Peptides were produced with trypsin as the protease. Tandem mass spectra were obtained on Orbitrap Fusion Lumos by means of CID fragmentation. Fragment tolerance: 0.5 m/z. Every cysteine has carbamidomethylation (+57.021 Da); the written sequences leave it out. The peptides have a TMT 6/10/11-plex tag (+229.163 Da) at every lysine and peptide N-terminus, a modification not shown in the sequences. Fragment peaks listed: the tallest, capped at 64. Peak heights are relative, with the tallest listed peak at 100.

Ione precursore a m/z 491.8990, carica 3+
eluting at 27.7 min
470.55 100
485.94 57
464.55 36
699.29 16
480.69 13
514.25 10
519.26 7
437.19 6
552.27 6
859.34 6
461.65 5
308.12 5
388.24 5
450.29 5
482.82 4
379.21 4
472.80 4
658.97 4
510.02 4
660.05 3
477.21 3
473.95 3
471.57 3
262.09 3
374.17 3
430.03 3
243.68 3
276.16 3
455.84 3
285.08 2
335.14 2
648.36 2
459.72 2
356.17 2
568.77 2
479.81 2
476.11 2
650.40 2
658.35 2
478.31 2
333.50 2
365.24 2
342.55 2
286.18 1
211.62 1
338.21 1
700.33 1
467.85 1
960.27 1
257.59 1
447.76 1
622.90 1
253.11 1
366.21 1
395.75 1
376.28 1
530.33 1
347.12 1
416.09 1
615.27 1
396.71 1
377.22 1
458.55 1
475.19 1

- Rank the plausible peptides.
  1. M[+15.9949]HTCFDVYR, very strong

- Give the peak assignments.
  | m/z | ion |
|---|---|
| 437.19 | y3 |
| 552.27 | y4 |
| 699.29 | y5 |
| 859.34 | y6 |
| 480.69 | y7++ |
| 514.25 | b2 |
| 308.12 | b3++ |
| 388.24 | b4++ |
| 461.65 | b5++ |
| 519.26 | b6++ |
| 379.21 | b4-H2O++ |
| 485.94 | precursor-H2O+++ |
| 700.33 | y5 13C |

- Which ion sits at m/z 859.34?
  What appears at m/z 859.34 is y6, namely the last 6 residues (CFDVYR), charge 1+.

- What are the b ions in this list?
  b2, b3, b4, b5 and b6.

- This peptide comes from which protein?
  Exostosin-2 (EXT2, Q93063), residues 87 to 95.